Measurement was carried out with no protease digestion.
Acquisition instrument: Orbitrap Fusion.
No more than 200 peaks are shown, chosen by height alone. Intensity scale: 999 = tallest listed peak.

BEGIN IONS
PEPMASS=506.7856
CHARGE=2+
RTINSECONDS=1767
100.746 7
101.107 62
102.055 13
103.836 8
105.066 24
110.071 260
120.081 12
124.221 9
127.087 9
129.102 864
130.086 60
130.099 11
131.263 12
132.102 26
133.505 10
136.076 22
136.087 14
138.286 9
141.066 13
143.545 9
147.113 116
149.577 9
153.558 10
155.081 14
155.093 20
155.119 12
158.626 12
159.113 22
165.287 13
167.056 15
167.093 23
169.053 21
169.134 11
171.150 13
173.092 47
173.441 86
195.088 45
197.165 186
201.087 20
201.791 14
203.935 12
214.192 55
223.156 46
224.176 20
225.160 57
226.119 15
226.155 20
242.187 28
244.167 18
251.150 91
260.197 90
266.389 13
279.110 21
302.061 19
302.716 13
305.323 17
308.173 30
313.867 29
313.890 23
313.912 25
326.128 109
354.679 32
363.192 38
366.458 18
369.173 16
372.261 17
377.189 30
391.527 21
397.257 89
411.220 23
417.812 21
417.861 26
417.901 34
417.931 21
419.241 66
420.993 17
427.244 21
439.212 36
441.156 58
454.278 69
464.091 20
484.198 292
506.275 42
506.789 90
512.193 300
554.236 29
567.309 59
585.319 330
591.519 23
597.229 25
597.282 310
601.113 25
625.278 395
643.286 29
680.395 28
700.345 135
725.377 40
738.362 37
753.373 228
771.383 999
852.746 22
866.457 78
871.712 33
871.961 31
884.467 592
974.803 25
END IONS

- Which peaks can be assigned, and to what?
  147.113,y(1)
260.197,y(2)
397.257,y(3)
454.278,y(4)
585.319,y(5)
700.345,y(6)
771.383,y(7)
884.467,y(8)
242.187,b(2)
753.373,b(7)
377.189,b(7) 2+
866.457,b(8)
129.102,y(1)-H2O
130.086,y(1)-NH3
224.176,b(2)-H2O
225.160,b(2)-NH3
411.220,b(4)-NH3
101.107,a(1)
214.192,a(2)
725.377,a(7)
506.789,prec 2+
167.093,internal GH-CO
195.088,internal GH
223.156,internal HL-CO
251.150,internal HL
308.173,internal GHL
326.128,internal MGH
439.212,internal MGHL
441.156,internal DMGH
110.071,imm. H

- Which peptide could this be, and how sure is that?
  1) KIADMGHLK	99%

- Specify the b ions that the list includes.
  b2, b7 and b8.